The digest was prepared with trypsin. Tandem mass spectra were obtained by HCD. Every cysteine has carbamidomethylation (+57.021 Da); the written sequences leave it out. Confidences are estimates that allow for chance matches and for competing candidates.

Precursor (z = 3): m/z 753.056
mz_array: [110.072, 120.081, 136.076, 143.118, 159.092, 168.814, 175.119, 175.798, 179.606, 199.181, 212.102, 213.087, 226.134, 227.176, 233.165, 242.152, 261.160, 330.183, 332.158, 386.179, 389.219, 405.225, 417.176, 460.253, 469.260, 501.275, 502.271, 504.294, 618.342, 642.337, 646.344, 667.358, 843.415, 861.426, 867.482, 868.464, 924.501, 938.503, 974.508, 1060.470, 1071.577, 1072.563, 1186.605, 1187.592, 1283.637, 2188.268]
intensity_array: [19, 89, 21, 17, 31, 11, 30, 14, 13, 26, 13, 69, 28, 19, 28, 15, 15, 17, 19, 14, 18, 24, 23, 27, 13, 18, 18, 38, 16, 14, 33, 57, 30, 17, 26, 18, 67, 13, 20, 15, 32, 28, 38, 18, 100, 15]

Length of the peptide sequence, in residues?
The peptide has 19 residues.

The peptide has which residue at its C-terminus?
That is arginine (R).

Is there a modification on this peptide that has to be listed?
No, nothing to report.

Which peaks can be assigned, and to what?
m/z 120.081: immonium F
m/z 136.076: immonium Y
m/z 159.092: immonium W
m/z 175.119: y1
m/z 213.087: int. PD
m/z 233.165: a2
m/z 242.152: int. IQ
m/z 261.160: b2
m/z 330.183: int. VMV
m/z 389.219: b3
m/z 405.225: y3
m/z 417.176: int. PDFG
m/z 460.253: b4
m/z 504.294: y4
m/z 618.342: a5
m/z 642.337: y11++
m/z 646.344: b5
m/z 667.358: y5
m/z 843.415: b7-H2O
m/z 861.426: b7
m/z 867.482: y7
m/z 924.501: y8
m/z 974.508: b8
m/z 1071.577: b9
m/z 1186.605: b10
m/z 1283.637: y11

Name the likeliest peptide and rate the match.
FIQAWQSLPDFGISYVMVR, high, 99%

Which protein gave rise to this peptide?
Fermitin family homolog 3 (FERMT3, Q86UX7), residues 543 to 561.